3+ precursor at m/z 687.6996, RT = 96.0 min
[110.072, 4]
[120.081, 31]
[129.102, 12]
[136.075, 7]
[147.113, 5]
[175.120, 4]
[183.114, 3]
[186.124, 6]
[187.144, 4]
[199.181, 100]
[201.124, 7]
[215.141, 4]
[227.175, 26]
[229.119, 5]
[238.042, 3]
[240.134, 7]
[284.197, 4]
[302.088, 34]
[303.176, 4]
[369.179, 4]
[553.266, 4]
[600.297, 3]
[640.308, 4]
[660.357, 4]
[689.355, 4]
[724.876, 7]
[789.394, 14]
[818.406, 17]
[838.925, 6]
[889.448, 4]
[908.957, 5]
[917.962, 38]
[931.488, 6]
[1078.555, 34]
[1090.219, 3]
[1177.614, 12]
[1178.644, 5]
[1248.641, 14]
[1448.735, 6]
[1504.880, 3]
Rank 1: LIGTVEEAAVFLEEEKQR, 99%
Chemical formula: C91H149N23O31
Theoretical neutral mass: 2060.0790 Da
Error: -1.0 ppm
Explained intensity: 76%
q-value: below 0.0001
Observed mass: 2060.077 Da
Order not fixed by the main ion series: E14-K16
Peak assignments:
[110.072, 4] "?"
[120.081, 31] "immonium F"
[129.102, 12] "?"
[136.075, 7] "?"
[147.113, 5] "?"
[175.120, 4] "y1"
[183.114, 3] "int. TV-18"
[186.124, 6] "?"
[187.144, 4] "?"
[199.181, 100] "a2"
[201.124, 7] "int. TV"
[215.141, 4] "?"
[227.175, 26] "b2"
[229.119, 5] "int. VE"
[238.042, 3] "?"
[240.134, 7] "?"
[284.197, 4] "b3"
[302.088, 34] "?"
[303.176, 4] "y2"
[369.179, 4] "?"
[553.266, 4] "?"
[600.297, 3] "?"
[640.308, 4] "?"
[660.357, 4] "y11^2"
[689.355, 4] "y5"
[724.876, 7] "y12^2"
[789.394, 14] "y13^2"
[818.406, 17] "y6"
[838.925, 6] "y14^2"
[889.448, 4] "y15^2"
[908.957, 5] "y16-18^2"
[917.962, 38] "y16^2"
[931.488, 6] "y7"
[1078.555, 34] "y8"
[1090.219, 3] "?"
[1177.614, 12] "y9"
[1178.644, 5] "?"
[1248.641, 14] "y10"
[1448.735, 6] "y12"
[1504.880, 3] "?"

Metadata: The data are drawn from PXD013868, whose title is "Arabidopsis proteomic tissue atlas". Sample from Arabidopsis thaliana. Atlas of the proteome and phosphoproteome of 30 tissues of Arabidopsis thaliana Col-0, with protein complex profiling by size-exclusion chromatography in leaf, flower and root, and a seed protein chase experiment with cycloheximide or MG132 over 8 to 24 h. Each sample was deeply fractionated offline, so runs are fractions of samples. The sample: strain: Columbia-0; genotype: wild type. Digestion: trypsin. Mass spectrometer Q Exactive HF, fragmentation HCD.